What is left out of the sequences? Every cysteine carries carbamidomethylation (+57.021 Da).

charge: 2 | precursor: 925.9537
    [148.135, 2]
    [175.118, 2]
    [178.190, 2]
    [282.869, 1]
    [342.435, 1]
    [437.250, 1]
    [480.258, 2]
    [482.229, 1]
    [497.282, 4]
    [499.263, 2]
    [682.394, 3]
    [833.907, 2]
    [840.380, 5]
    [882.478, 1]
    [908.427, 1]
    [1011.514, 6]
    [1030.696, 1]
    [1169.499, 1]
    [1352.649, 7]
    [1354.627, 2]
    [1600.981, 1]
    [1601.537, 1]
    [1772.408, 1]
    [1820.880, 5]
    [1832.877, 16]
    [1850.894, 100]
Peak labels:
- y1 +R, 175.118
- y4 +PPQ, 497.282
- y6 +GK, 682.394
- y8 +AE, 882.478
- y9 +E, 1011.514
- y12 +PED, 1352.649
- y15(2+) +GTR, 833.907
- b5, 499.263
- b8 +PED, 840.380
- b11 +EAE, 1169.499
- b13 +GK, 1354.627
- y4-17, 480.258
- b5-17, 482.229
- precursor, 1850.894
Interpretation: SPGTRPEDEAEGKPPQR [90%]
Modified residues: none; Elemental formula: C76H123N25O29; Precursor mass error: +0.5 ppm; Bond coverage: 7 of 16; Order not shown by the fragments: S1-P2, G3-R5, P6-D8, A10-E11, G12-K13, P14-Q16

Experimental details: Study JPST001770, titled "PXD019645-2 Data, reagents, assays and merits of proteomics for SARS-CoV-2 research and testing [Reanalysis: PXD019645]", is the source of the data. The peptides result from digestion with trypsin. MS instrument: Orbitrap Fusion Lumos.